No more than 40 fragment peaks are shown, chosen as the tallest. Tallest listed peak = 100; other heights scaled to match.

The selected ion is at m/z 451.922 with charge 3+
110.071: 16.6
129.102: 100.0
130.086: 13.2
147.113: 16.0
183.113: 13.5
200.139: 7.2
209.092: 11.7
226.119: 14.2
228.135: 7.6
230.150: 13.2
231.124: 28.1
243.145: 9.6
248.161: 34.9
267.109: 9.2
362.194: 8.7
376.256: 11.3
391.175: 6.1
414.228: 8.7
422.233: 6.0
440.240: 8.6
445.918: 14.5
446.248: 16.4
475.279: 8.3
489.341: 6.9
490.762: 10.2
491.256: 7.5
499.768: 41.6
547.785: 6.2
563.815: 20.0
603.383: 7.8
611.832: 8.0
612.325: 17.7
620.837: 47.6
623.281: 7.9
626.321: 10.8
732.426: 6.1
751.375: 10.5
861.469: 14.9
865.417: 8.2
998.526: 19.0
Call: LNKHEENLKTK
ID confidence: secure, 99%
Runners-up: nothing close
Modifications: none; Formula: C58H100N18O19; Calculated mass: 1352.7412 Da; Explained intensity: 82%; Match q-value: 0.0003; Protein match: Large ribosomal subunit protein uL29 (RPL35, P42766); Residues: 95-105; Taxon: Homo sapiens; Measured neutral mass: 1352.744 Da
Ions assigned: {"110.071": "imm(H)", "129.102": "y1-H2O+", "130.086": "y1-NH3+", "147.113": "y1+", "200.139": "a2+", "228.135": "b2+", "230.150": "y2-H2O+", "243.145": "internal NK", "248.161": "y2+", "267.109": "internal HE", "376.256": "y3+", "414.228": "y10+++", "422.233": "y7-H2O++", "445.918": "precursor-H2O+++", "446.248": "precursor-NH3+++", "475.279": "b4-H2O+", "489.341": "y4+", "490.762": "y8-H2O++", "491.256": "y8-NH3++", "499.768": "y8++", "563.815": "y9++", "603.383": "y5+", "611.832": "y10-H2O++", "612.325": "y10-NH3++", "620.837": "y10++", "732.426": "y6+", "751.375": "b6+", "861.469": "y7+", "865.417": "b7+", "998.526": "y8+"}

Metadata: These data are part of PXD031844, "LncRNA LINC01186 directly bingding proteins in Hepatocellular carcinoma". The sample material stems from Homo sapiens. Conditions of this sample: strain: HepG2; material: cell lysate; extract: RNA pulldown, in-gel tryptic digest. Proteins were subjected to digestion with trypsin. Measured on Orbitrap Fusion (HCD).